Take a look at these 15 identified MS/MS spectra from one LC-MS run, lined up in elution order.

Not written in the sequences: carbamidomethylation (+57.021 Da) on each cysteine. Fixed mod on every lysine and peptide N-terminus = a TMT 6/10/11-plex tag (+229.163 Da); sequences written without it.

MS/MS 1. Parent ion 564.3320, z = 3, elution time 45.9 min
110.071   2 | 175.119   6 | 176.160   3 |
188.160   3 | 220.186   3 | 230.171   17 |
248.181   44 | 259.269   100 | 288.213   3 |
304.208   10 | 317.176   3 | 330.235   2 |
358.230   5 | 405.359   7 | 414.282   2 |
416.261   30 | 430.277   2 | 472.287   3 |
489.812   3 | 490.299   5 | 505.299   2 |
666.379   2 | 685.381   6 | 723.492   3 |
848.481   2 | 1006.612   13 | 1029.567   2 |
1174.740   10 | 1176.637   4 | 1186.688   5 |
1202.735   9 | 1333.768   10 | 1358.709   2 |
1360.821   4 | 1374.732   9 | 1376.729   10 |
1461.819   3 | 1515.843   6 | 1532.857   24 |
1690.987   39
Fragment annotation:
  175.119 y1
  230.171 tag ion
  330.235 a1
  358.230 b1
  505.299 b2
  685.381 y5
  1006.612 b5
  1174.740 a7
  1186.688 y8
  1202.735 b7
  1333.768 y9
  1690.987 parent
Match: QFGSKPVWQR
Posterior probability: 90%
Competing matches: none found
PTMs: only the fixed ones
Precursor error: +1.2 ppm
Intensity explained: 30%
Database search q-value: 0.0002
Protein's organism: Bacillus subtilis

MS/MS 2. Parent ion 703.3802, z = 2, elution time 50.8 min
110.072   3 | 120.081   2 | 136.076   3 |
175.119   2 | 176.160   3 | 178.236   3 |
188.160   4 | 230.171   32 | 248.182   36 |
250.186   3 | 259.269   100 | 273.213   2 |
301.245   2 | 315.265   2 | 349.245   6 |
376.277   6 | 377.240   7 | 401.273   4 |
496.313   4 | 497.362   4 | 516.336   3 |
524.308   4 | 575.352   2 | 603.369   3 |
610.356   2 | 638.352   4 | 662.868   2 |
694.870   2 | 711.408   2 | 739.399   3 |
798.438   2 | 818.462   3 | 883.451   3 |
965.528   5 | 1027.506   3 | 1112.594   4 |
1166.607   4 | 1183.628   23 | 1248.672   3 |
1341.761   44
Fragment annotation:
  120.081 Imm-F
  230.171 tag ion
  349.245 a1
  376.277 y1
  377.240 b1
  496.313 a2
  516.336 y3-64
  524.308 b2
  603.369 y4-64
  610.356 a3
  638.352 b3
  694.870 parent-17^2
  711.408 a4
  739.399 b4
  818.462 y6-64
  883.451 b6
  965.528 y7-64
Match: FFNTSGM(+15.99)K
Posterior probability: 90%
Competing matches: none found
PTMs: oxidation on M7
Precursor error: -1.3 ppm
Intensity explained: 26%
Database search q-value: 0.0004
Protein's organism: Bacillus subtilis

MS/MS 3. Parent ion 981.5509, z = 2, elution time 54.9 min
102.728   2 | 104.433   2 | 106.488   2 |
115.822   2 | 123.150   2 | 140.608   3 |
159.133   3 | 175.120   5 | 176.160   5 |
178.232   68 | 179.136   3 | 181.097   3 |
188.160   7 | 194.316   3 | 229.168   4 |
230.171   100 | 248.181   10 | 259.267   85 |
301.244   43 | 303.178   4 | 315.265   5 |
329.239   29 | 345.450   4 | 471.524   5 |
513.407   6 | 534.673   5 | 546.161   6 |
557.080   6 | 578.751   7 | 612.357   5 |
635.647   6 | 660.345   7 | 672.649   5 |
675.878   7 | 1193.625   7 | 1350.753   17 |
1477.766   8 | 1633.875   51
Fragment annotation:
  175.120 y1
  230.171 tag ion
  301.244 a1
  303.178 y2
  329.239 b1
  612.357 b4
  660.345 y6
  675.878 y9^2
  1350.753 y9
  1633.875 y12
Match: VPADKFWGAQTQR
Posterior probability: 90%
Competing matches: none found
PTMs: only the fixed ones
Precursor error: -0.8 ppm
Intensity explained: 49%
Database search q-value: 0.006
Protein's organism: Bacillus subtilis

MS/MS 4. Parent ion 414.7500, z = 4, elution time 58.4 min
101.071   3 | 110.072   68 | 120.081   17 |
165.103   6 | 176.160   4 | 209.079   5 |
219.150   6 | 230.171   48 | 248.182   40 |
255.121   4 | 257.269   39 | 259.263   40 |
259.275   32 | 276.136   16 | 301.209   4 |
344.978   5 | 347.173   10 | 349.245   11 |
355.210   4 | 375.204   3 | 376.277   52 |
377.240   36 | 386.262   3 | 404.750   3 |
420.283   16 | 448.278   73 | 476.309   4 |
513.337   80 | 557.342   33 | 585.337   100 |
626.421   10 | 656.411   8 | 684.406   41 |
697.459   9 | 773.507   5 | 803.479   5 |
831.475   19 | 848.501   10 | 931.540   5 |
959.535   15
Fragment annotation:
  101.071 Imm-Q
  110.072 Imm-H
  120.081 Imm-F
  230.171 tag ion
  276.136 int FQ
  347.173 int FQA
  349.245 a1
  375.204 int VFQ
  376.277 y1
  377.240 b1
  404.750 y5-17^2
  420.283 a2
  448.278 b2
  513.337 y2
  557.342 a3
  585.337 b3
  626.421 y3
  656.411 a4
  684.406 b4
  697.459 y4
  803.479 a5
  831.475 b5
  931.540 a6
  959.535 b6
Match: FAHVFQAIHK
Posterior probability: 99%
Competing matches: none found
PTMs: only the fixed ones
Precursor error: -0.3 ppm
Intensity explained: 77%
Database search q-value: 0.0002
Protein's organism: Bacillus subtilis

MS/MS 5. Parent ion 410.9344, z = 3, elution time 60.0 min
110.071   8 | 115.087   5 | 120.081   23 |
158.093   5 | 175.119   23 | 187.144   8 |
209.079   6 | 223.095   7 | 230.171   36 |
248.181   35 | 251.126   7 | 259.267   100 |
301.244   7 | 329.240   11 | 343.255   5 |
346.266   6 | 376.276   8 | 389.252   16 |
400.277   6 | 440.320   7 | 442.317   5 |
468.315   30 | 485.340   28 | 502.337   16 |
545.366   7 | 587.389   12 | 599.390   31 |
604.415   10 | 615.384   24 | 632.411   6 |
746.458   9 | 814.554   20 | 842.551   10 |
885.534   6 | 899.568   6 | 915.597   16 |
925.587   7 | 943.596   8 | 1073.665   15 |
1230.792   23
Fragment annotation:
  120.081 Imm-F
  158.093 y1-17
  175.119 y1
  230.171 tag ion
  301.244 a1
  329.240 b1
  389.252 y3
  468.315 b2-17
  485.340 b2
  502.337 y4
  599.390 y5
  604.415 a3
  615.384 b3-17
  632.411 b3
  746.458 y6
  814.554 a5
  842.551 b5
  885.534 y7-17
  915.597 a6
  925.587 b6-18
  943.596 b6
  1230.792 parent
Match: VRFPLTIR
Posterior probability: 99%
Competing matches: none found
PTMs: only the fixed ones
Precursor error: +0.2 ppm
Intensity explained: 59%
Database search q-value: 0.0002
Protein's organism: Bacillus subtilis

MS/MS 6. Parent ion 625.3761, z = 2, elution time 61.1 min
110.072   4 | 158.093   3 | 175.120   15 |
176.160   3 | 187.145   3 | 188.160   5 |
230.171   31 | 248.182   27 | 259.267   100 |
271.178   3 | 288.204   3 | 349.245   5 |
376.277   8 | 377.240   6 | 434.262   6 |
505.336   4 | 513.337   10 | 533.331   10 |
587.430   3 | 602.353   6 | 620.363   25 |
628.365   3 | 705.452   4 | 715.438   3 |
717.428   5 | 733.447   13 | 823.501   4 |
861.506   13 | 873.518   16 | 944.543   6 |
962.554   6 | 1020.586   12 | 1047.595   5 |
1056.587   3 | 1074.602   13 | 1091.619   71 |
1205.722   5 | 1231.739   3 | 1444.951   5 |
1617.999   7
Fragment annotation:
  158.093 y1-17
  175.120 y1
  230.171 tag ion
  271.178 y2-17
  288.204 y2
  349.245 a1
  377.240 b1
  434.262 b2
  505.336 a3
  533.331 b3
  602.353 b4-18
  620.363 b4
  705.452 a5
  715.438 b5-18
  717.428 y6
  733.447 b5
  861.506 b6
  873.518 y8
  944.543 b7-18
  962.554 b7
Match: FGVSIQTIR
Posterior probability: 99%
Competing matches: none found
PTMs: only the fixed ones
Precursor error: -1.3 ppm
Intensity explained: 39%
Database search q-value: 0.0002
Protein's organism: Bacillus subtilis

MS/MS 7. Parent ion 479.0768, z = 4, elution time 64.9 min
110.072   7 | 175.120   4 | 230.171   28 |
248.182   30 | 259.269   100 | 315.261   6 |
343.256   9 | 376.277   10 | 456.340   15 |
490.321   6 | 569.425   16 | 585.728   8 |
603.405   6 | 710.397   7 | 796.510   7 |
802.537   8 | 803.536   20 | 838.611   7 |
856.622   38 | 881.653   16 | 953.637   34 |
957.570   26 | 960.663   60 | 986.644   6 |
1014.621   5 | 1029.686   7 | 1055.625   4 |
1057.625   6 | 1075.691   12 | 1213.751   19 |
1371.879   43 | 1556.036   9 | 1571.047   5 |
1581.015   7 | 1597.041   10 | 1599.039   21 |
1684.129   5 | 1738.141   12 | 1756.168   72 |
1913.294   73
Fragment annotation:
  230.171 tag ion
  315.261 a1
  343.256 b1
  376.277 y1
  456.340 b2
  490.321 y2
  569.425 b3
  603.405 y3
  838.611 b5
  953.637 b6
  960.663 y4
  1075.691 y5
  1571.047 y9
  1913.294 parent
Match: ILLLRDKLNK
Posterior probability: 99%
Competing matches: none found
PTMs: only the fixed ones
Precursor error: -1.3 ppm
Intensity explained: 36%
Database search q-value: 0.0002
Protein's organism: Bacillus subtilis

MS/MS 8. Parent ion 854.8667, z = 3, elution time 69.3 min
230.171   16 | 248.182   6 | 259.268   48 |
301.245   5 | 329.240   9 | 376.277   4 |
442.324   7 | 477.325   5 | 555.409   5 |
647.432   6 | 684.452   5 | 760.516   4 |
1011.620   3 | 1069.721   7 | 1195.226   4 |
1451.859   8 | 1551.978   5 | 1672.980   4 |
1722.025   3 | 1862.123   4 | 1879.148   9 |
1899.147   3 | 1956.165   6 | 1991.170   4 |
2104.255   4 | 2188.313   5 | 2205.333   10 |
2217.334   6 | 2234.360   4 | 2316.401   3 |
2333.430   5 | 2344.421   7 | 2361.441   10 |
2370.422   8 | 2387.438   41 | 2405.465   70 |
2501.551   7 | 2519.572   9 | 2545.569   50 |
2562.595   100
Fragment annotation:
  230.171 tag ion
  301.245 a1
  329.240 b1
  376.277 y1
  442.324 b2
  477.325 y2
  555.409 b3
  647.432 y4
  684.452 b4
  760.516 y5
  1011.620 b7
  1069.721 y8
  1551.978 y13
  1672.980 b14-17
  1862.123 y16-17
  1879.148 y16
  1899.147 b16-17
  1956.165 b17-17
  1991.170 y17-17
  2104.255 y18-17
  2217.334 y19-17
  2234.360 y19
  2562.595 parent
Match: VLLEGNRPATGRPVLLGITK
Posterior probability: 99%
Competing matches: none found
PTMs: only the fixed ones
Precursor error: -0.2 ppm
Intensity explained: 43%
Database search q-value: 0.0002
Protein's organism: Bacillus subtilis

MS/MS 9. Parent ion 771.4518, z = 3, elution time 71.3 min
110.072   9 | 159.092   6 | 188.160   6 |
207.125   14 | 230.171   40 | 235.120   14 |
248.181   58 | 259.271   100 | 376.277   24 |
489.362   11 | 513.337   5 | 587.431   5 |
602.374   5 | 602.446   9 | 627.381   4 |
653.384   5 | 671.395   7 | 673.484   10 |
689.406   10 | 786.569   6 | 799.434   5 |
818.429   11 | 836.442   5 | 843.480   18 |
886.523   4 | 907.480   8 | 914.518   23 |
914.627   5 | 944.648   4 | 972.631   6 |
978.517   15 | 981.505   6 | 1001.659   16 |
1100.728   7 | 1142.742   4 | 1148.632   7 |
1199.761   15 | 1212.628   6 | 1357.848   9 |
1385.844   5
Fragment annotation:
  110.072 Imm-H
  230.171 tag ion
  376.277 y1
  489.362 y2
  602.374 b4
  602.446 y3
  671.395 b5-18
  673.484 y4
  689.406 b5
  786.569 y5
  818.429 b6-18
  836.442 b6
  843.480 b7-64
  907.480 b7
  914.518 b8-64
  914.627 y7
  978.517 b8
  1001.659 y8
  1100.728 y9
  1148.632 b10-64
  1212.628 b10
Match: LTGTSM(+15.99)AAPHVSGALALIK
Posterior probability: 99%
Competing matches: none found
PTMs: oxidation on M6
Precursor error: -0.2 ppm
Intensity explained: 48%
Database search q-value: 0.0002
Protein's organism: Bacillus subtilis

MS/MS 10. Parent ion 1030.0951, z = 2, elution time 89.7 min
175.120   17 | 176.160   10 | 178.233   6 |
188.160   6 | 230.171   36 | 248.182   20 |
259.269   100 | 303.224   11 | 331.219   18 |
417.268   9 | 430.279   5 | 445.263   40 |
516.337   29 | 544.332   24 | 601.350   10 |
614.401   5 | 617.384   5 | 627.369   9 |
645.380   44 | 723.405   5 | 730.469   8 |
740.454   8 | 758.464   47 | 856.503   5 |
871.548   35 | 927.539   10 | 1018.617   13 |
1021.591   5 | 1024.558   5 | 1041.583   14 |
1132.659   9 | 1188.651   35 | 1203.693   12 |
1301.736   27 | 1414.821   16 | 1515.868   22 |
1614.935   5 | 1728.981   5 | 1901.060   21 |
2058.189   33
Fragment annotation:
  175.120 y1
  230.171 tag ion
  303.224 a1
  331.219 b1
  417.268 a2
  430.279 y4
  445.263 b2
  516.337 a3
  544.332 b3
  614.401 y6
  617.384 a4
  627.369 b4-18
  645.380 b4
  730.469 a5
  740.454 b5-18
  758.464 b5
  856.503 y8
  871.548 b6
  927.539 y9
  1018.617 b7
  1021.591 parent-17^2
  1024.558 y10-17
  1041.583 y10
  1132.659 b8
  1188.651 y11
  1203.693 b9
  1301.736 y12
  1414.821 y13
  1515.868 y14
  1614.935 y15
  1728.981 y16
Match: TNVTLIFNANQALLAAR
Posterior probability: 99%
Competing matches: none found
PTMs: only the fixed ones
Precursor error: -1.6 ppm
Intensity explained: 72%
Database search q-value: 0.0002
Protein's organism: Bacillus subtilis

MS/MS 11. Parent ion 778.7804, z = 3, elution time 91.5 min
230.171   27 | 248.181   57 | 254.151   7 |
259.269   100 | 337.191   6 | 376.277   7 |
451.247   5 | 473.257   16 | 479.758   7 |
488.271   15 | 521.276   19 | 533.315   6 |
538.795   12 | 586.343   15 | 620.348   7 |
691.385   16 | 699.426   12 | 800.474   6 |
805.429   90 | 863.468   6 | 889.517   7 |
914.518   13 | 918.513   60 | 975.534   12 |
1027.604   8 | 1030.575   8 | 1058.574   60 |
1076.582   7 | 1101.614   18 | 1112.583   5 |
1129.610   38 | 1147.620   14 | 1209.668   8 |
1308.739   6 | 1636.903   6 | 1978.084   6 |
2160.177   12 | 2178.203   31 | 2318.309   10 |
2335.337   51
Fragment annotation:
  230.171 tag ion
  376.277 y1
  473.257 b2
  586.343 b3
  699.426 b4
  800.474 b5
  863.468 y5-17
  914.518 b6
  1027.604 b7
Match: NELITNLVNTLSTCRK
Posterior probability: 90%
Competing matches: none found
PTMs: only the fixed ones
Precursor error: +2.2 ppm
Intensity explained: 14%
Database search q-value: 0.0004
Protein's organism: Bacillus subtilis

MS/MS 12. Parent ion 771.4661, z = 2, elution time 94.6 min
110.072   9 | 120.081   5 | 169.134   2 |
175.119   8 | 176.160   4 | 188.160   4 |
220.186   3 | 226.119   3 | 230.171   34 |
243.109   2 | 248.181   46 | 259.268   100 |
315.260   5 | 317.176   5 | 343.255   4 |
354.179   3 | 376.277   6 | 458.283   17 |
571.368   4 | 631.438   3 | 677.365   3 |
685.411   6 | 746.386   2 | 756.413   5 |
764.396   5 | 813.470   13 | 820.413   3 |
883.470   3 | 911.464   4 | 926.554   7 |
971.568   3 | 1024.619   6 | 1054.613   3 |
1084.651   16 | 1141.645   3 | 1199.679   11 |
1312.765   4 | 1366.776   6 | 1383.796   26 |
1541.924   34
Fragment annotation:
  175.119 y1
  230.171 tag ion
  315.260 a1
  343.255 b1
  458.283 b2
  571.368 b3
  685.411 b4
  813.470 b5
  926.554 b6
  971.568 y8
  1054.613 b7
  1084.651 y9
  1141.645 b8
  1199.679 y10
  1541.924 parent
Match: IDINQLQSLLR
Posterior probability: 99%
Competing matches: none found
PTMs: only the fixed ones
Precursor error: +2.4 ppm
Intensity explained: 39%
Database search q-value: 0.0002
Protein's organism: Bacillus subtilis

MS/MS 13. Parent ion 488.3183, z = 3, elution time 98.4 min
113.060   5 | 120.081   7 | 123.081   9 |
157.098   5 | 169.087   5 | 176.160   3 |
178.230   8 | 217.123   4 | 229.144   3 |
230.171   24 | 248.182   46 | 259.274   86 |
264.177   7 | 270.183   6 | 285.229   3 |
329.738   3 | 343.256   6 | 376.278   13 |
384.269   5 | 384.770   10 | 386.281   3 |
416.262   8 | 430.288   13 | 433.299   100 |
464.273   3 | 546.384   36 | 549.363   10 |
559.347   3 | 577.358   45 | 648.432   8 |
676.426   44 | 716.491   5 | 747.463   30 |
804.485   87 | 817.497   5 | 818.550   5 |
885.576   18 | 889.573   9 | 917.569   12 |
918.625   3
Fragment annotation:
  120.081 Imm-F
  230.171 tag ion
  343.256 b1
  376.278 y1
  430.288 b2
  433.299 y2
  546.384 y3
  549.363 a3
  559.347 b3-18
  577.358 b3
  648.432 a4
  676.426 b4
  716.491 y5
  747.463 b5
  804.485 b6
  889.573 a7
  917.569 b7
Match: LSFVAGLIGK
Posterior probability: 99%
Competing matches: none found
PTMs: only the fixed ones
Precursor error: +0.4 ppm
Intensity explained: 64%
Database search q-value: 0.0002
Protein's organism: Bacillus subtilis

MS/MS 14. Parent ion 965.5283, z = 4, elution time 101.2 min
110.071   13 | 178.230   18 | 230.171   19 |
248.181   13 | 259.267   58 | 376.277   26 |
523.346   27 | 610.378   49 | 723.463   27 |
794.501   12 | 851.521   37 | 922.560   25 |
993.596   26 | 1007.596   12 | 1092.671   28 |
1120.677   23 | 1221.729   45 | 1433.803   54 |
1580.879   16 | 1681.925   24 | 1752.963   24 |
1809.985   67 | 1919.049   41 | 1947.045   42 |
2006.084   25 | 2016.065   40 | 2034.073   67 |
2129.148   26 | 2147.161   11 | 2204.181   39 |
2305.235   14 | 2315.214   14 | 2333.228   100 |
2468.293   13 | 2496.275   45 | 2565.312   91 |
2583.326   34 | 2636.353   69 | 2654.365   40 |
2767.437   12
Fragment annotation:
  110.071 Imm-H
  230.171 tag ion
  376.277 y1
  523.346 y2
  610.378 y3
  723.463 y4
  794.501 y5
  851.521 y6
  922.560 y7
  993.596 y8
  1007.596 b5
  1092.671 y9
  1120.677 b6
  1221.729 b7
  1433.803 b9
  1580.879 b10
  1681.925 b11
  1752.963 b12
  1809.985 b13
  1919.049 a14
  1947.045 b14
  2006.084 a15
  2016.065 b15-18
  2034.073 b15
  2129.148 b16-18
  2147.161 b16
  2204.181 b17
  2305.235 a18
  2315.214 b18-18
  2333.228 b18
  2468.293 a19
  2496.275 b19
  2565.312 b20-18
  2583.326 b20
  2636.353 b21-18
  2654.365 b21
  2767.437 b22
Match: FKESGITPDFTAGHSLGEYSALVAAGALSFK
Posterior probability: 99%
Competing matches: none found
PTMs: only the fixed ones
Precursor error: +0.7 ppm
Intensity explained: 94%
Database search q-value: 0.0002
Protein's organism: Bacillus subtilis

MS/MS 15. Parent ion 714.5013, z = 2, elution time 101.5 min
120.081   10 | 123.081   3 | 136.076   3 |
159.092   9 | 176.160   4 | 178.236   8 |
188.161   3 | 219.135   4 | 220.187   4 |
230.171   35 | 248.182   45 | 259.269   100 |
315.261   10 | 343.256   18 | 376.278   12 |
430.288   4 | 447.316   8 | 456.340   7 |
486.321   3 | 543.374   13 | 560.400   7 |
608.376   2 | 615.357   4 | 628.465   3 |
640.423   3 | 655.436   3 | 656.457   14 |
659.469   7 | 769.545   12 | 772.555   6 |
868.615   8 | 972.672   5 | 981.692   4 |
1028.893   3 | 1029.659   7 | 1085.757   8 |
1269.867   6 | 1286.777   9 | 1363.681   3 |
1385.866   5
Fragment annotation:
  230.171 tag ion
  315.261 a1
  343.256 b1
  376.278 y1
  430.288 y2-17
  447.316 y2
  456.340 b2
  543.374 b3
  560.400 y3
  628.465 a4
  656.457 b4
  659.469 y4
  769.545 b5
  772.555 y5
  868.615 b6
  972.672 y7
  981.692 b7
  1085.757 y8
Match: IISIIVLAK
Posterior probability: 99%
Competing matches: none found
PTMs: only the fixed ones
Precursor error: -0.9 ppm
Intensity explained: 43%
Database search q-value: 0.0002
Protein's organism: Bacillus subtilis

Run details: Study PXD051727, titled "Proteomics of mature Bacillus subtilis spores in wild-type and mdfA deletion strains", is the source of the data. Sample source (organism): Bacillus subtilis PY79. Sample details: strain: PY79; material: mature spores; extract: high pH reversed-phase peptide fraction; fraction: 8. Digestion protease: trypsin. The experiment used Orbitrap Fusion as its mass spectrometer.